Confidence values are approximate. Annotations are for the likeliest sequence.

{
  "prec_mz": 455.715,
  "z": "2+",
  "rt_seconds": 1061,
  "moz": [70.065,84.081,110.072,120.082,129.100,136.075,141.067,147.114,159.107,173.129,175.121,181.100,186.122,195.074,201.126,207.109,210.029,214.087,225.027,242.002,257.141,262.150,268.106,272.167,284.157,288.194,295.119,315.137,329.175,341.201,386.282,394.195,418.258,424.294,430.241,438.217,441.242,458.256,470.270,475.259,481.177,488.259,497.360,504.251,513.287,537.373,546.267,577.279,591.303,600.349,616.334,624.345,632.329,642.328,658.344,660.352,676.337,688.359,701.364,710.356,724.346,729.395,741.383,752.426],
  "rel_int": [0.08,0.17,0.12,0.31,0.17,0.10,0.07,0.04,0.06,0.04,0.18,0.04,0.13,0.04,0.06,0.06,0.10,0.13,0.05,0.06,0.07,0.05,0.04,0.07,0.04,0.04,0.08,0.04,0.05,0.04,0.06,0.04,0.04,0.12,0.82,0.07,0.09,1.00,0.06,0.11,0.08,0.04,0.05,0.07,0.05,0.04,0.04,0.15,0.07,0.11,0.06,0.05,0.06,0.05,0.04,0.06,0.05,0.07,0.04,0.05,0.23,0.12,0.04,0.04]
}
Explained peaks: y1 +R at 175.121; y2 +S at 262.150; y4 +PA at 430.241; y5 +M[+15.9949] at 577.279; y6 +F at 724.346; b4 at 481.177; y4-NH3++ at 207.109; y6-CH4SO at 660.352; imm. P at 70.065; imm. F at 120.082
Matches:
#1 GEFM[+15.9949]PASR [secure, 99%]
Molecular formula: C38H59N11O13S
Theoretical neutral mass: 909.4015 Da
Matched intensity: 31%
Backbone bonds with an ion: 5 of 7
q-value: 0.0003
Protein's organism: Homo sapiens
Precursor neutral mass: 909.415 Da

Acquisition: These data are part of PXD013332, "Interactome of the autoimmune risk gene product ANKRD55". The sample material stems from Homo sapiens. Recorded for this sample: strain: HEK293; material: cells; genotype: overexpression of FLAG-ANKRD55 isoform 001; extract: total protein extract, FLAG immunoprecipitate; method: nanoLC-MS/MS, LTQ Orbitrap XL, DDA CID. Digested with trypsin. Frag. method: CID.